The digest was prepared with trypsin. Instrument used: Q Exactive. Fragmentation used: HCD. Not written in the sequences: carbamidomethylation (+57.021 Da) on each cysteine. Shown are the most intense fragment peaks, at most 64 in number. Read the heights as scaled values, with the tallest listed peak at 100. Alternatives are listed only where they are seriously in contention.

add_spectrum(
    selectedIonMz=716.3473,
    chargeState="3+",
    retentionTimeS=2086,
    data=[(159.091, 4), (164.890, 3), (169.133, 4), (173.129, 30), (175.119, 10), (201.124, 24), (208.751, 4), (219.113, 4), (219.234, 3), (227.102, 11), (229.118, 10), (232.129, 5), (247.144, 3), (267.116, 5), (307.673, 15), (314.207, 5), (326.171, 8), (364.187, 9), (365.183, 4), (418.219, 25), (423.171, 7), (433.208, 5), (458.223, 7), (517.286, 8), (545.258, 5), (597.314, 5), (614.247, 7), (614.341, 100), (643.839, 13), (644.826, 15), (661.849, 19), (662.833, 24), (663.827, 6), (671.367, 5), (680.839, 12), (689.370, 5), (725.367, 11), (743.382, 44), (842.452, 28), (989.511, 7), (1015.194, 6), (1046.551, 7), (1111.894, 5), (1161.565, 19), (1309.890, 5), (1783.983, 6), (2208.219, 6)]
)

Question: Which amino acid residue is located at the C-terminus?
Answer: That is arginine (R).

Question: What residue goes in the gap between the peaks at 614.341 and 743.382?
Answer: The gap equals 129.041 and corresponds to glutamate (E), which has a residue mass of 129.043.

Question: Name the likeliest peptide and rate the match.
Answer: TVYMQSYIDGFVEPVGWR
Estimated confidence: almost certain, 99%

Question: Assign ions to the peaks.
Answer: 159.091 imm. W; 173.129 a2; 175.119 y1; 201.124 b2; 227.102 internal-EP; 229.118 internal-ID; 247.144 internal-FV; 307.673 y5 2+; 326.171 internal-VEP; 364.187 b3; 418.219 y3; 423.171 internal-YMQ; 433.208 internal-IDGF; 517.286 y4; 597.314 y5-NH3; 614.341 y5; 725.367 y6-H2O; 743.382 y6; 842.452 y7; 989.511 y8; 1161.565 y10

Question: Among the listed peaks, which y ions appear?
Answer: y1, y3, y4, y5, y6, y7, y8 and y10.

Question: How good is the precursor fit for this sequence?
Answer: The m/z calculates to 716.3471, so the error is +0.3 ppm.

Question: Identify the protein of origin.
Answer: Probable pectinesterase/pectinesterase inhibitor 7 (PME7, Q9SRX4, Arabidopsis thaliana), residues 492 to 509 (other genes whose proteins hold it: 2).